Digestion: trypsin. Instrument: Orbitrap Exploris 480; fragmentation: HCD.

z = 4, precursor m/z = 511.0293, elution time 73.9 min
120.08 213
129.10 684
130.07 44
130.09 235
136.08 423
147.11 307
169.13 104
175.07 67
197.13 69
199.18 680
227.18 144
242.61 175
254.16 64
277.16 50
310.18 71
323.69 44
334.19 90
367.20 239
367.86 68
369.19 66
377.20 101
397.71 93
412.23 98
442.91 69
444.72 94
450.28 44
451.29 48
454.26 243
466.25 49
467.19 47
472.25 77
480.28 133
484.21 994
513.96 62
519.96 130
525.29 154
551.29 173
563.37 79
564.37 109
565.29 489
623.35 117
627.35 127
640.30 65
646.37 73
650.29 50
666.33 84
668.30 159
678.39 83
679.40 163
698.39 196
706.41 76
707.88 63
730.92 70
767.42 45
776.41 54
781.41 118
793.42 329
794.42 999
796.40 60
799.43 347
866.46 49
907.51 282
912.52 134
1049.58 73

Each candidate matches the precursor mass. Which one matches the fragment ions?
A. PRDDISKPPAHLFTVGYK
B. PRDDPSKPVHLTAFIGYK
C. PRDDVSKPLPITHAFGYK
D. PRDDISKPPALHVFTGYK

B, i.e. PRDDPSKPVHLTAFIGYK.

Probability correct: 0.99
Matched peaks: 120.08 is imm. F, 129.10 is y1-H2O, 130.09 is y1-NH3, 136.08 is imm. Y, 147.11 is y1, 169.13 is int(PV-CO), 197.13 is int(PV), 242.61 is b4 2+, 254.16 is b2, 310.18 is y2, 334.19 is int(PVH), 367.20 is y3, 369.19 is b3, 377.20 is b10 3+, 467.19 is b4-NH3, 472.25 is b13 3+, 480.28 is y4, 484.21 is b4, 519.96 is y14 3+, 525.29 is y9 2+, 565.29 is b10 2+, 623.35 is y11 2+, 627.35 is y5, 640.30 is a6, 646.37 is int(PSKPVH), 650.29 is b6-H2O, 668.30 is b6, 678.39 is y12-H2O 2+, 698.39 is y6, 707.88 is b13 2+, 730.92 is y13 2+, 781.41 is b14 2+, 799.43 is y7, 866.46 is b16 2+, 912.52 is y8, 1049.58 is y9